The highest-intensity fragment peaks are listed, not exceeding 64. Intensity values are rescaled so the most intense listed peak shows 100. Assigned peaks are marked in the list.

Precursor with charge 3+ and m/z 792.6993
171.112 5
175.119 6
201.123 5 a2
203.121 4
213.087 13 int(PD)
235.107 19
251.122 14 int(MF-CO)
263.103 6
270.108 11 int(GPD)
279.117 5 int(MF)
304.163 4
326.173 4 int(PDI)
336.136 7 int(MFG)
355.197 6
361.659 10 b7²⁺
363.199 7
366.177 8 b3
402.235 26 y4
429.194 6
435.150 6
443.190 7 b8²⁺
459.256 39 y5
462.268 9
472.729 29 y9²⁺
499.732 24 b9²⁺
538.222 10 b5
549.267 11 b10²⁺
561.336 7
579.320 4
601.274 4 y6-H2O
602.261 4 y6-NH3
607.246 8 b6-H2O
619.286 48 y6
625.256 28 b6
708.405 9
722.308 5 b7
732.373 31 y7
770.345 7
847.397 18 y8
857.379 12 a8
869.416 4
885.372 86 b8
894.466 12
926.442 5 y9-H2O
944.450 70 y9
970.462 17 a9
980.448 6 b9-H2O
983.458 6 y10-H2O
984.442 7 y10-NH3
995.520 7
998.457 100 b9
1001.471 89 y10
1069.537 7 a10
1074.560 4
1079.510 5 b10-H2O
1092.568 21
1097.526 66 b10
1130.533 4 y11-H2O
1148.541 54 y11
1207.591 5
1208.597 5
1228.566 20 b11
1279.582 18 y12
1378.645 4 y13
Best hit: DLHGDSPYLVMFGPDIC(cam)GPGTK, 0.90
Modified residues: carbamidomethylation on C17
Elemental formula: C105H158N26O33S2
Calculated monoisotopic mass: 2375.0926 Da
Precursor mass error: -7.0 ppm
Explained intensity: 85%
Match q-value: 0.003
Observed mass: 2375.076 Da
Residues the ladder does not order: D1-H3, G4-D5, P19-K22

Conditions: The study covers Aedes aegypti and Dengue virus. Digested with trypsin.